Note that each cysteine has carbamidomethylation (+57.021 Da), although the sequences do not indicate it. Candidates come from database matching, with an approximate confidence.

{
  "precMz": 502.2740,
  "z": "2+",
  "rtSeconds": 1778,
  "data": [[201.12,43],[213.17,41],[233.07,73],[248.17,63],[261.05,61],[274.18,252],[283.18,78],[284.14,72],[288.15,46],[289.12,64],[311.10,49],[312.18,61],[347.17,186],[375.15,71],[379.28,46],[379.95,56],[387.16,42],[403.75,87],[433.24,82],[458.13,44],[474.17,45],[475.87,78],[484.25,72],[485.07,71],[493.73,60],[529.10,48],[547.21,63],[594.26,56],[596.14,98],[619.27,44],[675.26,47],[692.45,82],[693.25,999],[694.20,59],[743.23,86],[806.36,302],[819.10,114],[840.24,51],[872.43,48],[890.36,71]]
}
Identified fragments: 248.17 -> y2 +TK, 872.43 -> y7
Top hit: MNHFLLTK, 90%
Molecular formula: C46H74N12O11S | Monoisotopic mass: 1002.5321 Da | Backbone bonds with an ion: 2 of 7 | Neutral mass: 1002.533 Da

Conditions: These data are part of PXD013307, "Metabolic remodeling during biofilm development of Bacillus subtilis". Source species: Bacillus subtilis subsp. subtilis NCIB 3610 = ATCC 6051 = DSM 10. Experimental condition: strain: NCIB 3610; material: pellicle biofilm cells; time: 28 h. Proteolysis was carried out with trypsin. The fragments were produced by HCD. Low-resolution MS/MS; allow 0.5 m/z on fragment masses.